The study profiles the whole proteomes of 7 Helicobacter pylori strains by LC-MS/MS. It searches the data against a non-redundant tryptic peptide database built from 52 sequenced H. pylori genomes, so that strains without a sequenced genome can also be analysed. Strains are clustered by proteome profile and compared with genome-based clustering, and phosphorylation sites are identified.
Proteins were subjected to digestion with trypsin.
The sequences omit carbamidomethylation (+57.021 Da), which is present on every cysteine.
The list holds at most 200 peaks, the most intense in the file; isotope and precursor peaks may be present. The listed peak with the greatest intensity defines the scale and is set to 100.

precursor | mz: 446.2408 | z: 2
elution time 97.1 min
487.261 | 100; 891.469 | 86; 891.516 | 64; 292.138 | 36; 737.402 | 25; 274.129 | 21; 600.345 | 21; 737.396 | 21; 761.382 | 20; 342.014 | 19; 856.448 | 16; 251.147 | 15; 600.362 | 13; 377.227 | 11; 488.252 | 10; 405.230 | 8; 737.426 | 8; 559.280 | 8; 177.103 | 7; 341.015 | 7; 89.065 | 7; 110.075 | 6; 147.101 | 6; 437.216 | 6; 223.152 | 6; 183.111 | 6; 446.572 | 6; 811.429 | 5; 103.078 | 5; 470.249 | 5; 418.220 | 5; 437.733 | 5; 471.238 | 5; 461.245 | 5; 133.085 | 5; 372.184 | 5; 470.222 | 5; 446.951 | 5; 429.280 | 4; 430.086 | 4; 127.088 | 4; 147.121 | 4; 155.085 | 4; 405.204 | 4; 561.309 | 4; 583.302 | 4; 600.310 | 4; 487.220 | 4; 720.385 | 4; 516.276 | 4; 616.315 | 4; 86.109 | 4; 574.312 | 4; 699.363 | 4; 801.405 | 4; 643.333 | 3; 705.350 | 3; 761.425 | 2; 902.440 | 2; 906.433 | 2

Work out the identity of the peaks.
487.261 = y4; 600.345 = y5 +L; 737.402 = y6 +H; 292.138 = b3 +GPH; 405.230 = b4 +L; 616.315 = b6 +PN; 720.385 = y6-NH3; 274.129 = b3-H2O; 699.363 = b7-H2O; 127.088 = a2; 377.227 = a4; 437.733 = parent-NH3²⁺

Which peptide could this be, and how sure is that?
GPHLPNTR
Reliability: 95%
Close rivals: n/a

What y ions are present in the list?
y4, y5 and y6.